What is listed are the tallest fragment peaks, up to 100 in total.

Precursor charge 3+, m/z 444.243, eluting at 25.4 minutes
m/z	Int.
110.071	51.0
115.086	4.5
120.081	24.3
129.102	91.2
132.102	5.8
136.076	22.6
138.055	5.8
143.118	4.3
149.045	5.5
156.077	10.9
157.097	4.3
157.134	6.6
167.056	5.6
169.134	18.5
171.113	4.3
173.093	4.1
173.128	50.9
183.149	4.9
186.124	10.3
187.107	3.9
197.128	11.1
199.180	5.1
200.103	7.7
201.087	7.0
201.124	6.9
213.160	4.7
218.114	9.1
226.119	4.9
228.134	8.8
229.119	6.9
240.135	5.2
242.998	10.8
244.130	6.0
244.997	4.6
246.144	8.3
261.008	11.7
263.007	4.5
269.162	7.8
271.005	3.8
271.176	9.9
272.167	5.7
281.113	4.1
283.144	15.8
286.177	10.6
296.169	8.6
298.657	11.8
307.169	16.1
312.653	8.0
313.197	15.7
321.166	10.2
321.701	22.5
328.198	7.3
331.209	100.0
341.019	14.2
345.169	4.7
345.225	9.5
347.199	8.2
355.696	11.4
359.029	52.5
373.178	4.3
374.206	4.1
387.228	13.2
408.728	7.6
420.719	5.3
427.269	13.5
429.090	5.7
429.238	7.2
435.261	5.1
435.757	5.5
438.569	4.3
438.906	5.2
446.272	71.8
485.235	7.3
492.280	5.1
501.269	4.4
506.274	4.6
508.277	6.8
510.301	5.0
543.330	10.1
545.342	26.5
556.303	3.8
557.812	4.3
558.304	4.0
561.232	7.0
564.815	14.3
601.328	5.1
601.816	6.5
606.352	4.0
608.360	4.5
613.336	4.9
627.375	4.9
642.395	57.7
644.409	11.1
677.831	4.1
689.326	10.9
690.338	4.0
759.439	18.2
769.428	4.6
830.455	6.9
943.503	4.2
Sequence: KDEKGMPVTARV
Estimated confidence: 0.99
Other possibilities: n/a
PTMs: none; Formula: C56H99N17O18S; Bonds covered: 7 of 11; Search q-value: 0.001; Precursor neutral mass: 1329.707 Da; Order not shown by the fragments: E3-K4, G5-M6, A10-V12
Explained peaks:
y_4 446.27
y_6 642.40
y_5 545.34
y_6²⁺ 321.70
b_6 689.33
y_3 345.23
y_3-NH3 328.20
y_8 830.46
y_11²⁺ 601.82
b_2 244.13
precursor-NH3³⁺ M+1 438.91
b_2-H2O 226.12
b_6²⁺ 345.17
b_4 501.27
precursor-NH3³⁺ 438.57

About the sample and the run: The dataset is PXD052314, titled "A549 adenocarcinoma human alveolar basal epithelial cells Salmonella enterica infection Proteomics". Species listed for the study: Escherichia coli and Homo sapiens. Conditions of this sample: strain: A549; material: cells. The samples were not digested with a protease. MS2 spectra: HCD, acquired on Orbitrap Exploris 480.